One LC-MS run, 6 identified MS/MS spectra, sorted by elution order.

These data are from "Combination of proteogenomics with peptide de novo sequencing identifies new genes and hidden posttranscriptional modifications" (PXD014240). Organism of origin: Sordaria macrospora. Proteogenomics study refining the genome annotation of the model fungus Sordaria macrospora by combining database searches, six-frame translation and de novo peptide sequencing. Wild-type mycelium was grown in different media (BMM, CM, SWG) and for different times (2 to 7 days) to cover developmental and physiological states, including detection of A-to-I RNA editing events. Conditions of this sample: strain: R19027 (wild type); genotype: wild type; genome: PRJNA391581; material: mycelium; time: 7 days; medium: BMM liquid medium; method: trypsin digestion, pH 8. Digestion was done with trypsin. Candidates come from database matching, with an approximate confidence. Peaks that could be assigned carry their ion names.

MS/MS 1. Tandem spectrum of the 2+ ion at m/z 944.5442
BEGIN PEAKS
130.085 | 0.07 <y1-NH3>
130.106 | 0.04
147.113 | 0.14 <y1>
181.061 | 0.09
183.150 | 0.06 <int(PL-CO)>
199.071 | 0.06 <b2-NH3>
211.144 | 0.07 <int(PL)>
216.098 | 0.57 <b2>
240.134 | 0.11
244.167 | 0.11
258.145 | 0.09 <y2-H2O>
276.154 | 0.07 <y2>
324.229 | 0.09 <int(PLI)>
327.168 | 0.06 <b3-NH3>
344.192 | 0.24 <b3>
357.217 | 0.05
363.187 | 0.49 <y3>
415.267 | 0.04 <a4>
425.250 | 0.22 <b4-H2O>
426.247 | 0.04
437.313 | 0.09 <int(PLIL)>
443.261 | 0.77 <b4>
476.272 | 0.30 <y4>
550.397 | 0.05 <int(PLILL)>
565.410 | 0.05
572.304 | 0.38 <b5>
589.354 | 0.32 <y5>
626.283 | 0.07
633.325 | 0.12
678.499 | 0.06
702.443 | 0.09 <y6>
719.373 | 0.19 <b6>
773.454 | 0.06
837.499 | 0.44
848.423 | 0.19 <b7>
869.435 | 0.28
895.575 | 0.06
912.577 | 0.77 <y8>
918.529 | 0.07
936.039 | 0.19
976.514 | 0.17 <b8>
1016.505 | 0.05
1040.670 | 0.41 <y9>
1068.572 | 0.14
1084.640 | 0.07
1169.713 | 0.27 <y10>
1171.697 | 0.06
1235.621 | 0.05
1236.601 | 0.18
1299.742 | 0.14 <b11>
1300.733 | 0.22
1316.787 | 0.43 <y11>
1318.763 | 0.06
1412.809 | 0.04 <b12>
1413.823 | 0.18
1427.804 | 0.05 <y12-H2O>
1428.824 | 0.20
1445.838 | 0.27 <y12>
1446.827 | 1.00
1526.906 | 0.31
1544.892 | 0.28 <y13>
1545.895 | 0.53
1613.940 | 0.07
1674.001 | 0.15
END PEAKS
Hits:
#1 SQKVEFEKPLILLSEK - secure
Mass error: +1.1 ppm
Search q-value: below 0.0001
Source protein: Heat shock protein 60 (SMACR_02337, A0A8S8ZTK5)
Residues: 233-248
Taxon: Sordaria macrospora

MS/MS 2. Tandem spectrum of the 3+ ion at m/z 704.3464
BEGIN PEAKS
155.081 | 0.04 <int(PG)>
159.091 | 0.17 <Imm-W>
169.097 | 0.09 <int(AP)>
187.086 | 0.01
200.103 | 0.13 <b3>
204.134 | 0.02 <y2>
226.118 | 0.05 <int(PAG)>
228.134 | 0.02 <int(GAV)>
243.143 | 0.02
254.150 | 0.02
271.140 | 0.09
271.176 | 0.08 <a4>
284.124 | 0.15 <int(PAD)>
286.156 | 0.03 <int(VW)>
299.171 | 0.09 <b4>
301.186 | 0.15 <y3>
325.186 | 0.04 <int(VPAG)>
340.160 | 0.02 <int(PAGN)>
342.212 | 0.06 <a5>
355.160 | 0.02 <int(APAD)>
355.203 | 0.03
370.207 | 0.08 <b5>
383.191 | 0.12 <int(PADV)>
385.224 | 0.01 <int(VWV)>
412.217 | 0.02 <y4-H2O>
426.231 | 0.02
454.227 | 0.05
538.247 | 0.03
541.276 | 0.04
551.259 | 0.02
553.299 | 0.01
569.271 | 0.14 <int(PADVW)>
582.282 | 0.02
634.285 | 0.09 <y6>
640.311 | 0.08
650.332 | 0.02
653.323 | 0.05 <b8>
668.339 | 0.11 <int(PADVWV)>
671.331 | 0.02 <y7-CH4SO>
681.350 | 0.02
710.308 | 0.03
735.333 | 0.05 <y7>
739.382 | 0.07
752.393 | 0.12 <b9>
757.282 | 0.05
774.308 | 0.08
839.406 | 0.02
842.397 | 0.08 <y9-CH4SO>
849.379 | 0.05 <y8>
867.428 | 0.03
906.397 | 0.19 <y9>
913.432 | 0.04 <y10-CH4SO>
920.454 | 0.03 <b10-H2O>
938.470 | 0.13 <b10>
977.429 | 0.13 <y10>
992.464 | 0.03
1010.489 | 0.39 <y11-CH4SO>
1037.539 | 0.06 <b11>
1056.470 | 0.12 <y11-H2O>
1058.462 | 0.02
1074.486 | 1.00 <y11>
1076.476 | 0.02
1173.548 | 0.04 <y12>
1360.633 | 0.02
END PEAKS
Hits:
#1 AGAVAPADVWVPAGNTGM[Oxidation]EPGK - secure
Mass error: +1.0 ppm
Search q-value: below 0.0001
Source protein: 60S acidic ribosomal protein P0 (SMACR_00356, A0A8S8ZQ76)
Residues: 111-132
Taxon: Sordaria macrospora

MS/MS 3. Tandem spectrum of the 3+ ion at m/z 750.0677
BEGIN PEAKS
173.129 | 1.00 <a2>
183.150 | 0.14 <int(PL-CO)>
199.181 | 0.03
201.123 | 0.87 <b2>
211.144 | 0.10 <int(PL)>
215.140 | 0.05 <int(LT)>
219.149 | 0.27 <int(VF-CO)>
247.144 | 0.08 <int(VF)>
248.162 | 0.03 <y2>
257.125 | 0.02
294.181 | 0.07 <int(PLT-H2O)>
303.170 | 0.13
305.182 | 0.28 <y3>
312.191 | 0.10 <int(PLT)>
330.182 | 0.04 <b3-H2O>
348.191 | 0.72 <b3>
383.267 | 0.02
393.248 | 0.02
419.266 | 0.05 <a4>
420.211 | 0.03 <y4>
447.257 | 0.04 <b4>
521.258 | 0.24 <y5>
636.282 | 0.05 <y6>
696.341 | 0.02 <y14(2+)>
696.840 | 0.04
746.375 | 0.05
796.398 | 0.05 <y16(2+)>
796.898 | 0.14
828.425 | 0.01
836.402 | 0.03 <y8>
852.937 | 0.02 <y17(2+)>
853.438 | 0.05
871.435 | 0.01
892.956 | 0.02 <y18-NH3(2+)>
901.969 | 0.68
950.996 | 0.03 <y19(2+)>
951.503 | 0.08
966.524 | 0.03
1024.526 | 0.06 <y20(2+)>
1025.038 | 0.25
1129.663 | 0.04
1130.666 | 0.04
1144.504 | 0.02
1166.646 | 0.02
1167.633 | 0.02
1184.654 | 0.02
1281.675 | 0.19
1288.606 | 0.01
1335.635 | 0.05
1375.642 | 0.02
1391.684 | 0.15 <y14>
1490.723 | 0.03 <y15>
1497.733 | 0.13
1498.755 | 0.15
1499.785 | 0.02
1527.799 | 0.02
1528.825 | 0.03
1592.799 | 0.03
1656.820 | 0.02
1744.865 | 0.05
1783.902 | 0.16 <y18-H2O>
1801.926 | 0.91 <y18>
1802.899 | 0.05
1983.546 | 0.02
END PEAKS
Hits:
#1 TVFVPLTVGGGIRDTVDTDGTK - secure
Mass error: +2.9 ppm
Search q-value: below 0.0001
Source protein: Imidazole glycerol phosphate synthase hisHF (SMACR_06935, A0A8S8ZRT9)
Residues: 319-340
Taxon: Sordaria macrospora

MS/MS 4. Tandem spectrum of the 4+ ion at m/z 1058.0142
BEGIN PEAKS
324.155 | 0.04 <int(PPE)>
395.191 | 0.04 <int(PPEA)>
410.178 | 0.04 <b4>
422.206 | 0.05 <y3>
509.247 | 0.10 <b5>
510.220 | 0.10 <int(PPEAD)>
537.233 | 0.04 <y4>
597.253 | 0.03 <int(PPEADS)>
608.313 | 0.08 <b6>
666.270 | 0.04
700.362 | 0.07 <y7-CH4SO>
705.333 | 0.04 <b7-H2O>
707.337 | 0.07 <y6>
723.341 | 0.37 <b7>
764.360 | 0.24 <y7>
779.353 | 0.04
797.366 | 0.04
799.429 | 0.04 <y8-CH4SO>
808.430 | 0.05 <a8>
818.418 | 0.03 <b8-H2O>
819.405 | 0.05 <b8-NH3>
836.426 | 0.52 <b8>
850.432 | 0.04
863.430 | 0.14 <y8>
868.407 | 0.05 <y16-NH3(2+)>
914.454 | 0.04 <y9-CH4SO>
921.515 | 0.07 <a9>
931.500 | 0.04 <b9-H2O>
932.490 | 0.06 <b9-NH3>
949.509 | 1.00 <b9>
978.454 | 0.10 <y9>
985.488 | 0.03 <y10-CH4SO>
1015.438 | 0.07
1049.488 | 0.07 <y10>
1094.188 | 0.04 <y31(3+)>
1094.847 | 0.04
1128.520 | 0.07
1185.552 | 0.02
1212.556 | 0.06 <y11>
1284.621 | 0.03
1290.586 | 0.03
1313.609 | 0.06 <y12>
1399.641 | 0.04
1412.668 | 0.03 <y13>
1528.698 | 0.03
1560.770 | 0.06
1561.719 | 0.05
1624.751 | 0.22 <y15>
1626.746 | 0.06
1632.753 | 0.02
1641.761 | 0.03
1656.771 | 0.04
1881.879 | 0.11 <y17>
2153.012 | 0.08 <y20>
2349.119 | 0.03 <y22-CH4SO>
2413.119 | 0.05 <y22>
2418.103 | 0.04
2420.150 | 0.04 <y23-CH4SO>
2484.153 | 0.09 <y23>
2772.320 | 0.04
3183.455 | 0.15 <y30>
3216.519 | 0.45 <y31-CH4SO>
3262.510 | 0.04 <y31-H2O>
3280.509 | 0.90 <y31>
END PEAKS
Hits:
#1 HSNAVVDILPPEADSSIAM[Oxidation]LGVDEKPDVTYADVGGLDM[Oxidation]QK - secure
Mass error: +2.0 ppm
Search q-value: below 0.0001
Source protein: 26S proteasome regulatory subunit 6B homolog (SMACR_03700, A0A8S9A389)
Residues: 135-174
Taxon: Sordaria macrospora

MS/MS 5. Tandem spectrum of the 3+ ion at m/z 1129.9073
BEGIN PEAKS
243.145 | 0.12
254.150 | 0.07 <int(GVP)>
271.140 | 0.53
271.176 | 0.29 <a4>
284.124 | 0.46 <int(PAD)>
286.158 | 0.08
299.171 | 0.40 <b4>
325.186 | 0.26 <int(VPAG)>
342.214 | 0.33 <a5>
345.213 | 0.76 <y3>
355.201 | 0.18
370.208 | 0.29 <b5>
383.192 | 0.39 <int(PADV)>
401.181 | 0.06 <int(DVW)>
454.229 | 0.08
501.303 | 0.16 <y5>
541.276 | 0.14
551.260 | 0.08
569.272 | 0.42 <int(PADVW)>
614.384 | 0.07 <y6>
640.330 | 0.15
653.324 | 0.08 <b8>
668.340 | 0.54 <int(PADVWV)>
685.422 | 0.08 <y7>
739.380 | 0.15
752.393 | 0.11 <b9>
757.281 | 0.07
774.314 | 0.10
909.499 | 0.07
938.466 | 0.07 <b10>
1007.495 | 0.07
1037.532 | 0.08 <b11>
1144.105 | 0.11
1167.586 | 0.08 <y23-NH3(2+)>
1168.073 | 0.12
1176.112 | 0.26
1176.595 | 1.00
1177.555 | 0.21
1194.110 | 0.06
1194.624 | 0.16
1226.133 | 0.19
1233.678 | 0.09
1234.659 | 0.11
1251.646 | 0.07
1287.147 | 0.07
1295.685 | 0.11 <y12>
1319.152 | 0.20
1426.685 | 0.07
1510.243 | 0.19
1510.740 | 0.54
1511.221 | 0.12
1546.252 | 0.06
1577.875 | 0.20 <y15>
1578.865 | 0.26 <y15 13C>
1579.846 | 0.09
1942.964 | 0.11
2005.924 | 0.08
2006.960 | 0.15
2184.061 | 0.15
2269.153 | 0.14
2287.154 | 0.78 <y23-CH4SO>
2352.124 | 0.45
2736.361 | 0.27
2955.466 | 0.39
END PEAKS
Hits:
#1 AGAVAPADVWVPAGNTGM[Oxidation]EPGKTSFFQALGVPTK - probable
Mass error: +0.9 ppm
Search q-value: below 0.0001
Source protein: 60S acidic ribosomal protein P0 (SMACR_00356, A0A8S8ZQ76)
Residues: 111-144
Taxon: Sordaria macrospora

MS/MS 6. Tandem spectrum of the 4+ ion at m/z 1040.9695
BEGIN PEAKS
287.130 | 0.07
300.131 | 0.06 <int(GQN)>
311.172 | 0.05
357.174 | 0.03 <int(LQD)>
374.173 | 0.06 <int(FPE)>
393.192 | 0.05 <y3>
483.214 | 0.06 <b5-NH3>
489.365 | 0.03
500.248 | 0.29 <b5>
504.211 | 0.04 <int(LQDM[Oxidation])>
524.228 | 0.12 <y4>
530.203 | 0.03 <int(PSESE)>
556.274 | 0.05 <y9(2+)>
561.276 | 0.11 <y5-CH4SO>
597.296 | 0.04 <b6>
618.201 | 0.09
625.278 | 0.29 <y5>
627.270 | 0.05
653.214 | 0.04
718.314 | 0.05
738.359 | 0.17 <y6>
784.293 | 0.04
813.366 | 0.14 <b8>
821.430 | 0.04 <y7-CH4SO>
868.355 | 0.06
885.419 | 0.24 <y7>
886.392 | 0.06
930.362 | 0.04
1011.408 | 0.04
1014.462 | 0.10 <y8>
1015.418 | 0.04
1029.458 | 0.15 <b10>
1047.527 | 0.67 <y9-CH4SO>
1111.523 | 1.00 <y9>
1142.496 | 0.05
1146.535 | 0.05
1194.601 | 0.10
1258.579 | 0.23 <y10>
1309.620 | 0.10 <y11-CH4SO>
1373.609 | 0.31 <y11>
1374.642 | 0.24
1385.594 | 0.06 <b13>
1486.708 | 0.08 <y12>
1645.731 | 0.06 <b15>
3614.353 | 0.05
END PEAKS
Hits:
#1 SLGQNPSESELQDM[Oxidation]INEVDADNNGTIDFPEFLTMM[Oxidation]AR - probable
Mass error: +4.6 ppm
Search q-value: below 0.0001
Source protein: Calmodulin (SMACR_04466, A0A8S8ZUQ1)
Residues: 39-75
Taxon: Sordaria macrospora